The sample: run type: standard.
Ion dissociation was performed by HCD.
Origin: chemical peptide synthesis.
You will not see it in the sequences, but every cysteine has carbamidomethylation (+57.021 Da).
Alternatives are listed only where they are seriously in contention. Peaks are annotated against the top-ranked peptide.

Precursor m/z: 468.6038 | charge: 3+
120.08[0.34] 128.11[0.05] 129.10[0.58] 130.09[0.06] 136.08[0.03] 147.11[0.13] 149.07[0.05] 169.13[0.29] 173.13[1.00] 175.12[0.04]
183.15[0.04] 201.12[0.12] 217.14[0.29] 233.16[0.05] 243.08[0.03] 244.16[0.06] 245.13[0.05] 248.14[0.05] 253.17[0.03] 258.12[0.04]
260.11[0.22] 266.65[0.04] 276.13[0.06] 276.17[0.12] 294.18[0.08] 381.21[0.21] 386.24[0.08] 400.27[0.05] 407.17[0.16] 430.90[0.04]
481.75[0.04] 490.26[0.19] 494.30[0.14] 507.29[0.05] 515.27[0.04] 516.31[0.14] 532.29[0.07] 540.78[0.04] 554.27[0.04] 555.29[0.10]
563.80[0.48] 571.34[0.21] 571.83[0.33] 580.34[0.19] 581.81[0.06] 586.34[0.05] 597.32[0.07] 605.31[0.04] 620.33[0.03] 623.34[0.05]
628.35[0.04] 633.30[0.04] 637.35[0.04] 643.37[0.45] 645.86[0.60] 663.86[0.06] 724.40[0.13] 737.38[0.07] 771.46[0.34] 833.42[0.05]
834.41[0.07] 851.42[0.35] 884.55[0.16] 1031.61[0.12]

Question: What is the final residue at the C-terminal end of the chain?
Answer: Residue: lysine (K).

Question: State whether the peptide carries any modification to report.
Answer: No, none.

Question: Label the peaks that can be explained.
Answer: y1 (147.11), y2 (244.16), y3 (400.27), y4 (586.34), y5 (643.37), y6 (771.46), y6^2 (386.24), y7 (884.55), y8 (1031.61), y8^2 (516.31), y9^2 (580.34), y10^2 (645.86), b2 (245.13), y1-18 (129.10), y1-17 (130.09), y9-17^2 (571.83), y10-17^2 (637.35), a2 (217.14), internal MQF (407.17), Imm-F (120.08)

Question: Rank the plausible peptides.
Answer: IMQFIKGWRPK 99%